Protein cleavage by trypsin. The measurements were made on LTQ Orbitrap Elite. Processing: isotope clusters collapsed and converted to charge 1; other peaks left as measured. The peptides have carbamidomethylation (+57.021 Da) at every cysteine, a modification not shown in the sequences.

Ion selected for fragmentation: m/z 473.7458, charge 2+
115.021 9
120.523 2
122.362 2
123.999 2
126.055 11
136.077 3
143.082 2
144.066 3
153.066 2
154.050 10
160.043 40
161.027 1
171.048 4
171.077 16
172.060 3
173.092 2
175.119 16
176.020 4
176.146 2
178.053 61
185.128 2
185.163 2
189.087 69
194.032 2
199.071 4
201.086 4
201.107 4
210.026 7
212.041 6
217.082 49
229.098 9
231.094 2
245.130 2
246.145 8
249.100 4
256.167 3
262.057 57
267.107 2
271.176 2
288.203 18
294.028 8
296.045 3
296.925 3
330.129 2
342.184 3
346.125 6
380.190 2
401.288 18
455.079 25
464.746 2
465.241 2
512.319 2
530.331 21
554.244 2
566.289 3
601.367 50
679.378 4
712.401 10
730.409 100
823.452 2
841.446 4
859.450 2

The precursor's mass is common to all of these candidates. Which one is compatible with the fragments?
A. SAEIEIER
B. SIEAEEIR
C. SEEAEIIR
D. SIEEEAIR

C
Counting the matched b and y ions gives 2 for A, 3 for B, 9 for C and 3 for D.

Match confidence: 99%
Assignments:
int(EA-CO)	173.092
y1	175.119
a2	189.087
b2-H2O	199.071
int(EA)	201.086
b2	217.082
y2-NH3	271.176
y2	288.203
int(EEA)	330.129
b3	346.125
y3	401.288
prec-H2O++	464.746
y4-H2O	512.319
y4	530.331
y5	601.367
y6-H2O	712.401
y6	730.409
y7-H2O	841.446
y7	859.450